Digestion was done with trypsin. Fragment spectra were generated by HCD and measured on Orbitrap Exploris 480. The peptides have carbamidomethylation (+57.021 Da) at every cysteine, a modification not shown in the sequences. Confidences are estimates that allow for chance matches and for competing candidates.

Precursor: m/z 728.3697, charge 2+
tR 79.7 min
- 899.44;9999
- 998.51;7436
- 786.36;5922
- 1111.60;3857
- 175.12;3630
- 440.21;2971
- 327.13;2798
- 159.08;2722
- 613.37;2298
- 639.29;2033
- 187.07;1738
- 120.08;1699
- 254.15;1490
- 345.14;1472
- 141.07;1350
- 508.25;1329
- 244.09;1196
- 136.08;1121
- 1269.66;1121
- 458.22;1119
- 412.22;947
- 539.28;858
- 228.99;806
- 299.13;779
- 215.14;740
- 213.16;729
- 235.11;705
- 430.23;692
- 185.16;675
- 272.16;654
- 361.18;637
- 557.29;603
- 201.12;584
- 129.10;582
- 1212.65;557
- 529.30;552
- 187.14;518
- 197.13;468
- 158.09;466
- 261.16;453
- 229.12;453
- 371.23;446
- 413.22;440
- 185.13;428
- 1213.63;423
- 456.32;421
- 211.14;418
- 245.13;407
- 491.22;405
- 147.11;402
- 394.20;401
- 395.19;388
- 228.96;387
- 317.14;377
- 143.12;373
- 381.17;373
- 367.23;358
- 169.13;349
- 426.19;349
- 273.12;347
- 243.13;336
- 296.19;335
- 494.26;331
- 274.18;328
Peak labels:
ion	m/z
y1 +R	175.12
y3 +AD	361.18
y4 +F	508.25
y5 +M	639.29
y6 +F	786.36
y7 +I	899.44
y8 +V	998.51
y9 +L	1111.60
y10 +T	1212.65
y11 +G	1269.66
b2 +N[Deamidated]A	187.07
b3 +G	244.09
b4 +T	345.14
b5 +L	458.22
b6 +V	557.29
y1-NH3	158.09
y2-NH3	273.12
b4-H2O	327.13
b5-H2O	440.21
b6-H2O	539.28
a2	159.08
a5	430.23
a6	529.30
LV-CO internal	185.16
TL-CO internal	187.14
TL-H2O internal	197.13
LV internal	213.16
TL internal	215.14
GTL-H2O internal	254.15
IF internal	261.16
GTL internal	272.16
GTLV internal	371.23
FMF internal	426.19
imm(F)	120.08
Top hit: N[Deamidated]AGTLVIFMFADR
Confidence: 0.99
Also possible: none found
Modifications: deamidation on N1; Mass error: +1.4 ppm; Share of listed intensity explained: 78%; Backbone bonds with an ion: 10 of 12